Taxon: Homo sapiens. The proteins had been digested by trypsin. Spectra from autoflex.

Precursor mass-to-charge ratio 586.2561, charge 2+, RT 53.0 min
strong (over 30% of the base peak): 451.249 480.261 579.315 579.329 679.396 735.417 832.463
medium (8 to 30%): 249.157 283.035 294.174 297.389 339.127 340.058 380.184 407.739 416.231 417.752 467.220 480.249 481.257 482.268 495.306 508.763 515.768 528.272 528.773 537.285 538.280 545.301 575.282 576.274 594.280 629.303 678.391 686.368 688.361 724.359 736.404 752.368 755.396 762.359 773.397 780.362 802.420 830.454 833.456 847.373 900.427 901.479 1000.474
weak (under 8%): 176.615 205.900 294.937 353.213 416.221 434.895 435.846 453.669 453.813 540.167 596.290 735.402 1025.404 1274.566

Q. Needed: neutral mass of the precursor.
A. 1170.498 Da [(m/z − 1.00728) × 2].

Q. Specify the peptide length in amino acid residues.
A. It contains 10 residues.

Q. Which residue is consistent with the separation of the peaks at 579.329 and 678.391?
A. Peak-to-peak difference 99.062; matches valine (V), residue mass 99.068.

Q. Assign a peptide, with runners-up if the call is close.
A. GDS[Phospho]PGVVWFK
Chance of being right: 99%

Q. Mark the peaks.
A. {"y7": 832.46, "y8-H3PO4^2": 451.25, "y6": 735.42, "y4": 579.33, "y3": 480.26, "prec-H3PO4^2": 537.29, "y9-H3PO4^2": 508.76, "b3": 340.06, "y5": 678.39, "b7-H3PO4": 594.28, "b4-H3PO4": 339.13, "internal-PGVVWF": 686.37, "b8-H3PO4": 780.36, "y8-H3PO4": 901.48, "b9": 1025.40}